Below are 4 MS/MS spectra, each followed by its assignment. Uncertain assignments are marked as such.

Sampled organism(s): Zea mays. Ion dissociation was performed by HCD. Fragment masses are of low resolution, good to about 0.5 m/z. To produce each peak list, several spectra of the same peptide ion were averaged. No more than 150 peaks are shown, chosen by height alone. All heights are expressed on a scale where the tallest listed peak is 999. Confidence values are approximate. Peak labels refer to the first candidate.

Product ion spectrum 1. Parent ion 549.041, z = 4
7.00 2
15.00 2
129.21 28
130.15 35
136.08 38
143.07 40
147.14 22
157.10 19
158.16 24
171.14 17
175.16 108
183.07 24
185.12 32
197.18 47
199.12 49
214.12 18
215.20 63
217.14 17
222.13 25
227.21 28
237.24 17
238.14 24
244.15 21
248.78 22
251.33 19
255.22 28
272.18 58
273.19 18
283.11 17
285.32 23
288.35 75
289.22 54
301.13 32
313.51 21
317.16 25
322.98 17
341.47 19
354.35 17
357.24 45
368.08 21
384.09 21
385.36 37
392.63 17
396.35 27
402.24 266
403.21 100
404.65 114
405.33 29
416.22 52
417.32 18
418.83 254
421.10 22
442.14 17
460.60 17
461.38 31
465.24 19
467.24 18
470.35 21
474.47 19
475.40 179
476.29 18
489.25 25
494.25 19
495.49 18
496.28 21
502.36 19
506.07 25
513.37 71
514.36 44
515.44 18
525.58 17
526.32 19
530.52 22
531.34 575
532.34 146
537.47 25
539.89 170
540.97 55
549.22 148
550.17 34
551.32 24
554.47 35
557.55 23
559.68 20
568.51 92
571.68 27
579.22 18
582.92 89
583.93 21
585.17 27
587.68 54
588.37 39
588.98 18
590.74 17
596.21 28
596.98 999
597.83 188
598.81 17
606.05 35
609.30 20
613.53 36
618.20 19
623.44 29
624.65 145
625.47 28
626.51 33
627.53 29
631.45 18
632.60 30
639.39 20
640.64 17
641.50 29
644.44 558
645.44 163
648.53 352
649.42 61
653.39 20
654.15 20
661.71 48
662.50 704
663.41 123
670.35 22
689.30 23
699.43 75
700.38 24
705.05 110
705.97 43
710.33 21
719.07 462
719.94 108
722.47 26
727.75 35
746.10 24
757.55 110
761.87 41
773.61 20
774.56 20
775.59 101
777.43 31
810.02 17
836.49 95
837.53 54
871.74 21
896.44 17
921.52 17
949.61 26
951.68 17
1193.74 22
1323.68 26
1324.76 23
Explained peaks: 175.16 = y(1) +R | 402.24 = y(3) +LN | 531.34 = y(4) +E | 644.44 = y(5) +L | 757.55 = y(6) +L | 317.16 = b(2) +C[+57.0215]R | 416.22 = b(3) +V | 699.43 = b(5) +PW | 836.49 = b(6) +H | 418.83 = b(6)(2+) | 949.61 = b(7) +I | 475.40 = b(7)(2+) | 539.89 = b(8)(2+) +E | 568.51 = b(9)(2+) +G | 596.98 = b(10)(2+) +G | 1323.68 = b(11) +M | 662.50 = b(11)(2+) | 719.07 = b(12)(2+) +L | 775.59 = b(13)(2+) +L | 158.16 = y(1)-17 | 272.18 = y(2)-17 | 496.28 = b(4)-17 | 403.21 = y(3)+i | 417.32 = b(3)+i | 532.34 = y(4)+i | 645.44 = y(5)+i | 700.38 = b(5)+i | 837.53 = b(6)+i | 1324.76 = b(11)+i
Proposed peptide: C[+57.0215]RVPWHIEGGMLLLELNR
Confidence in the match: 0.99

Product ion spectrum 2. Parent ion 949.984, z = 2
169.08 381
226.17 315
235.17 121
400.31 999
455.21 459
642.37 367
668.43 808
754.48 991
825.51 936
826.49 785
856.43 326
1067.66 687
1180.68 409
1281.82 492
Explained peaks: 400.31 = y(3) +PQR | 754.48 = y(7) | 825.51 = y(8) +A | 1067.66 = y(10) +EI | 1180.68 = y(11) +L | 1281.82 = y(12) +T
Proposed peptide: ASAN[+0.9840]SWTLEIASPVAPQR
Confidence in the match: 0.90

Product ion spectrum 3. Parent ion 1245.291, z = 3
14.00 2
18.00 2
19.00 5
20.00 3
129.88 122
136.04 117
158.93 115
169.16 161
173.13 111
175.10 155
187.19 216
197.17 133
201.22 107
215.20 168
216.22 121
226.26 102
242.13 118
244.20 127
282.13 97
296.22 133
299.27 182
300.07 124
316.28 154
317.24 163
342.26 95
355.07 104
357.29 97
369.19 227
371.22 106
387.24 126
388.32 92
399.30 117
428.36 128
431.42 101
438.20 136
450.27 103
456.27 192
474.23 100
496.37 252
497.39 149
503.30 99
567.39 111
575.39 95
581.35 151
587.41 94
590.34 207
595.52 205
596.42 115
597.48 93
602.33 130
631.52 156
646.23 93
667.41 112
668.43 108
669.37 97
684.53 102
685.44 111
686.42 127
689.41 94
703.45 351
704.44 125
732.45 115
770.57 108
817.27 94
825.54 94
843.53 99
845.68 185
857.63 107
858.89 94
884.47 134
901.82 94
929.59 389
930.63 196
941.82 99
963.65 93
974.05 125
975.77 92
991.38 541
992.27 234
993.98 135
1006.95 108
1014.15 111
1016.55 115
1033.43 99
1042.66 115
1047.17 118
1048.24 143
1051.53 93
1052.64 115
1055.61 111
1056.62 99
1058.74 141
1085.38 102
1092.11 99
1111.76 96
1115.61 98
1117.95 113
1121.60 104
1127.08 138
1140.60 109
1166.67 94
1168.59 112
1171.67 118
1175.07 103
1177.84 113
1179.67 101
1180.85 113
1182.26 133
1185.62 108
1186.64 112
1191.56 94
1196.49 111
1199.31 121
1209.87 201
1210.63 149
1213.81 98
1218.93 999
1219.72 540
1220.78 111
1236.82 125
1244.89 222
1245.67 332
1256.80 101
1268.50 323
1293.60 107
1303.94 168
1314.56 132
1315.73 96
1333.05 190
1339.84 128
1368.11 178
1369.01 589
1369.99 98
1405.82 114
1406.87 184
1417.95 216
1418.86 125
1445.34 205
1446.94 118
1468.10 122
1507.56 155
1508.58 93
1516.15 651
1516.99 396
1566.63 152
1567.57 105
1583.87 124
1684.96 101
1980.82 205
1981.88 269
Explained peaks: 175.10 = y(1) +R | 590.34 = y(5) | 703.45 = y(6) +I | 929.59 = y(8) +PE | 1058.74 = y(9) +Q[+0.9840] | 1186.64 = y(10) +Q | 1583.87 = y(13) +HME | 1684.96 = y(14) +T | 991.38 = y(17)(2+) +PSL | 1048.24 = y(18)(2+) +I | 1127.08 = y(20)(2+) +GT | 1218.93 = y(22)(2+) +PS | 1268.50 = y(23)(2+) +V | 1369.01 = y(25)(2+) +AE | 1468.10 = y(27)(2+) +VV | 215.20 = b(2) +DV | 316.28 = b(3) +T | 387.24 = b(4) +A | 474.23 = b(5) +S | 602.33 = b(6) +Q | 244.20 = y(2)-18 | 197.17 = b(2)-18 | 369.19 = b(4)-18 | 456.27 = b(5)-18 | 1051.53 = b(11)-18 | 187.19 = a(2) | 685.44 = y(6)-18 or b(7)-18 | 686.42 = y(6)-17 or b(7)-17 | 1516.15 = b(29)(2+) or y(28)(2+) | 704.44 = y(6)+i | 930.63 = y(8)+i
Proposed peptide: DVTASQTPVVAEVPSGTIPSLTHMEQQ[+0.9840]PEINITSR
Confidence in the match: 0.75
Next best: DVTASQTPVVAEVPSGTIPSLTHMEQQPEIN[+0.9840]ITSR, 0.15; DVTASQTPVVAEVPSGTIPSLTHMEQ[+0.9840]QPEINITSR, 0.05

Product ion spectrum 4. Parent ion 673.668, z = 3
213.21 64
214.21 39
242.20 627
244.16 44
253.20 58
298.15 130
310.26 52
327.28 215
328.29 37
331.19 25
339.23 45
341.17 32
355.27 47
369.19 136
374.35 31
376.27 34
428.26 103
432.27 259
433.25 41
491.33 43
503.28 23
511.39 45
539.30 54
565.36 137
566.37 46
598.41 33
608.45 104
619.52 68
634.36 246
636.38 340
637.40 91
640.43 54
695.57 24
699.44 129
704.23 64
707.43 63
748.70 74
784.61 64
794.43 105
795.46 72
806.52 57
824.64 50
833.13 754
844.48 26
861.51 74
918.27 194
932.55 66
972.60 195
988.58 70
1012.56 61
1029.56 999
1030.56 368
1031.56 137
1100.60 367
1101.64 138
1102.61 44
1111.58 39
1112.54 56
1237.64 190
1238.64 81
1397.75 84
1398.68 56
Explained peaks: 432.27 = y(3) +C[+57.0215]PR | 634.36 = y(5) +SD | 374.35 = y(6)(2+) +I | 861.51 = y(7) +N | 932.55 = y(8) +A | 1029.56 = y(9) +P | 1100.60 = y(10) +A | 1237.64 = y(11) +H | 619.52 = y(11)(2+) | 1397.75 = y(12) +C[+57.0215] | 699.44 = y(12)(2+) | 784.61 = y(14)(2+) +AV | 833.13 = y(15)(2+) +P | 918.27 = y(17)(2+) +GL | 242.20 = b(3) +ALG | 355.27 = b(4) +L | 636.38 = b(13)(2+) | 794.43 = b(16)(2+) +ISD | 844.48 = y(7)-17 | 1012.56 = y(9)-17 | 972.60 = b(10)-18 | 327.28 = a(4) | 433.25 = y(3)+i | 1030.56 = y(9)+i | 1101.64 = y(10)+i | 1238.64 = y(11)+i | 1398.68 = y(12)+i
Proposed peptide: ALGLPAVC[+57.0215]HAPANISDC[+57.0215]PR
Confidence in the match: 0.99